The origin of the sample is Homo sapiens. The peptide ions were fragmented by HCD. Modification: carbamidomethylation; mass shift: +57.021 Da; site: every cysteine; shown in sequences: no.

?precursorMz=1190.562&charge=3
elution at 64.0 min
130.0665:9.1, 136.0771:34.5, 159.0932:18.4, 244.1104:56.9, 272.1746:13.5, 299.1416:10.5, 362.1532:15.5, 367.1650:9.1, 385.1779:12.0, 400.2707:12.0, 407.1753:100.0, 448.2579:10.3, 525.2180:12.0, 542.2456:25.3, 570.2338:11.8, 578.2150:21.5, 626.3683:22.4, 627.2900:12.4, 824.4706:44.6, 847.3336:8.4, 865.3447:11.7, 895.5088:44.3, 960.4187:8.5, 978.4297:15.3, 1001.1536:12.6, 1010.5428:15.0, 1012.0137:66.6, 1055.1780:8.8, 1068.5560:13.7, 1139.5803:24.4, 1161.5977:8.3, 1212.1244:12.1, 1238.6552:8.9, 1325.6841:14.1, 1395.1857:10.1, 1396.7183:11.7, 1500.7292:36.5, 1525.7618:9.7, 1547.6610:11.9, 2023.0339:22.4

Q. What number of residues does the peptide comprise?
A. Its length is 31 residues.

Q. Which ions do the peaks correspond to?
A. 272.1746 = y2 +PR | 400.2707 = y3 +K | 626.3683 = y5 +PE | 824.4706 = y7 +PT | 895.5088 = y8 +A | 448.2579 = y8^2+ | 1010.5428 = y9 +D | 1139.5803 = y10 +E | 1238.6552 = y11 +V | 1325.6841 = y12 +S | 1396.7183 = y13 +A | 1525.7618 = y14 +E | 2023.0339 = y19 | 1012.0137 = y19^2+ | 1068.5560 = y20^2+ +I | 1161.5977 = y21^2+ +W | 1212.1244 = y22^2+ +T | 1500.7292 = y27^2+ | 1055.1780 = y28^3+ +Y | 244.1104 = b2 +WG | 407.1753 = b3 +Y | 1547.6610 = b12 | 385.1779 = int PASE | 578.2150 = int PDSYD | 136.0771 = Y immonium | 159.0932 = W immonium

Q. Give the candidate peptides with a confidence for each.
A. WGYYPDSYDTWIPASEIEASVEDAPTPEKPR (very high)